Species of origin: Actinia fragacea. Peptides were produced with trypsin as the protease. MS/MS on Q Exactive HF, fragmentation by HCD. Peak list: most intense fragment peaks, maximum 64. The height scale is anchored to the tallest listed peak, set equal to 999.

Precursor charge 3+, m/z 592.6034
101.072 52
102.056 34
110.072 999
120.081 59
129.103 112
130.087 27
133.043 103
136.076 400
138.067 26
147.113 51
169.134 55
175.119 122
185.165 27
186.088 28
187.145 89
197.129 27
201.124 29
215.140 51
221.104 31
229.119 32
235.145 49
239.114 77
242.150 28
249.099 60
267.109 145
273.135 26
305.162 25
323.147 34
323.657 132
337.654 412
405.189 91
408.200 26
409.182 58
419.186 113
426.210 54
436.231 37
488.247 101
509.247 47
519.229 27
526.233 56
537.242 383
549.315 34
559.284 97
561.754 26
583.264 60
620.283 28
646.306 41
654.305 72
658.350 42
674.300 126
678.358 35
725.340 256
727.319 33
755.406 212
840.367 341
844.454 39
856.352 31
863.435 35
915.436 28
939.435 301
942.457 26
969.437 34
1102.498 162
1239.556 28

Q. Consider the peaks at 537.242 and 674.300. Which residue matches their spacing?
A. The step is 137.058; histidine (H) has residue mass 137.059 and matches it.

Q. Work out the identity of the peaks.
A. 175.119 y1 +R, 583.264 y4 +TC(+57.02)F, 654.305 y5 +A, 725.340 y6 +A, 840.367 y7 +D, 939.435 y8 +V, 1102.498 y9 +Y, 1239.556 y10 +H, 620.283 y10 2+, 267.109 b2 +HE, 409.182 b4 +AA, 537.242 b5 +Q, 674.300 b6 +H, 337.654 b6 2+, 419.186 b7 2+ +Y, 526.233 b9 2+ +VD, 561.754 b10 2+ +A, 305.162 y2-NH3, 249.099 b2-H2O, 519.229 b5-H2O, 239.114 a2, 509.247 a5, 646.306 a6, 408.200 int. AAQH, 101.072 immonium Q, 102.056 immonium E, 110.072 immonium H, 120.081 immonium F, 133.043 immonium C(cam), 136.076 immonium Y

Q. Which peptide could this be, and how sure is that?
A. HEAAQHYVDAATC(+57.02)FR (99%)
Probable co-eluting peptide: GQHLLEGQC(+57.02)PVAPSER (3+), giving 186.088 b2, 323.147 b3, 436.231 b4, 488.247 y4, 549.315 b5, 559.284 y5, 658.350 y6, 678.358 b6, 755.406 y7, 863.435 b8, 915.436 y8